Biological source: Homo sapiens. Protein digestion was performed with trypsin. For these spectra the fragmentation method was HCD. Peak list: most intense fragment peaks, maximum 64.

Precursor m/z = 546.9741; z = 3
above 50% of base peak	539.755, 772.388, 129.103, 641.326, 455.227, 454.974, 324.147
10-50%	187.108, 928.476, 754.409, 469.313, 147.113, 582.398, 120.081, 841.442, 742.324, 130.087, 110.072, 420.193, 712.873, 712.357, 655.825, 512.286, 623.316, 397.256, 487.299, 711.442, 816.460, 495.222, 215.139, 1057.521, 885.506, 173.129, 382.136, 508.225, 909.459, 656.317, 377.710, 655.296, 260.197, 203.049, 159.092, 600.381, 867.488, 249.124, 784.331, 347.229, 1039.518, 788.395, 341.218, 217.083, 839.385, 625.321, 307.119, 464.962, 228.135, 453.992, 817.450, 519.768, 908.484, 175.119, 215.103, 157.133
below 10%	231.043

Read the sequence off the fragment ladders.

With a charge of 3+, the precursor at m/z 546.9741 amounts to 1637.900 Da as a neutral molecule.

y ladder as read from the C-terminus, with water plus a proton (19.018) as the base:
y1 147.113: +128.095 = K
y2 260.197: +113.084 = L/I
y3 397.256: +137.059 = H
y4 512.286: +115.030 = D
y5 641.326: +129.040 = E
y6 754.409: +113.083 = L/I
y7 841.442: +87.033 = S
y8 928.476: +87.034 = S
y9 1057.521: +129.045 = E
Gap between the last y ion and the whole peptide (MH+): 581.39 = residues not identified by this step

b series (read from the N-terminus; start 1.007, a proton):
b 469.313: +468.306 = residues not identified by this step
b 582.398: +113.085 = L/I
b 711.442: +129.044 = E
b 885.506: +174.064 = a mass that would fit S + S

Sequence with mass gaps: <gap 468.306>LESSLEDHLK. Leu and Ile weigh the same, so both are written L.

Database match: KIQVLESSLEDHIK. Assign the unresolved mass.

KIQV weighs 468.306, for the gap of 468.306.
The peptide's calculated mass is 1637.899 Da.

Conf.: secure, 99%
Peak annotations: 147.113 y1, 260.197 y2, 397.256 y3, 512.286 y4, 641.326 y5, 754.409 y6, 377.710 y6(2+), 841.442 y7, 928.476 y8, 1057.521 y9, 469.313 b4, 582.398 b5, 711.442 b6, 885.506 b8, 129.103 y1-18, 130.087 y1-17, 623.316 y5-18, 867.488 b8-18, 341.218 int(IQV), 382.136 int(EDH), 495.222 int(LEDH), 110.072 imm(H)